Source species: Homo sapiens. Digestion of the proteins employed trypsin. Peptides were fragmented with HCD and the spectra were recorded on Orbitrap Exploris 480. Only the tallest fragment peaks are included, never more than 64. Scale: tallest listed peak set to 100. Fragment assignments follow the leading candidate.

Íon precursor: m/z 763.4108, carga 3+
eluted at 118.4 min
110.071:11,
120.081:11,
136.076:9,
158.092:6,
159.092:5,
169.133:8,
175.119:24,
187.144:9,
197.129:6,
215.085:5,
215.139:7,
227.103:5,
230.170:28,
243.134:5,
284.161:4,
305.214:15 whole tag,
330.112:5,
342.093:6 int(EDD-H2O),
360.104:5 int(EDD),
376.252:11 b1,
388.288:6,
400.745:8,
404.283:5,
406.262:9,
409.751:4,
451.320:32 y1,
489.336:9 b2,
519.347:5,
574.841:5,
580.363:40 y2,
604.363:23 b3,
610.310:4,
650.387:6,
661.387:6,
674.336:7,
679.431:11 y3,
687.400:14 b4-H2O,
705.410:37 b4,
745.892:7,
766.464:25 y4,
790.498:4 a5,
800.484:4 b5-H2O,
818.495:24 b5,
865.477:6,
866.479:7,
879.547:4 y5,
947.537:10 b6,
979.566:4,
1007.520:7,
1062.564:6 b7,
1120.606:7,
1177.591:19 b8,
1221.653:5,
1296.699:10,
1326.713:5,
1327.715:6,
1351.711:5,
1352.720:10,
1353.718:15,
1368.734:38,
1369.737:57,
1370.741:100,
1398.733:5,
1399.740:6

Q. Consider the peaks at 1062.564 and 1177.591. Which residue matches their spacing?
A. Peak-to-peak difference 115.027; matches aspartate (D), residue mass 115.027.

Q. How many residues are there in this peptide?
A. Its length is 15 residues.

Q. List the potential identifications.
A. (tmtpro)-ALDTLEDDMTISVEK(tmtpro) (prob. 99%)

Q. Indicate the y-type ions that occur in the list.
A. y1, y2, y3, y4 and y5.

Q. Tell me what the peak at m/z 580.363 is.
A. The peak at m/z 580.363 is y2: the last 2 residues (EK), charge 1+.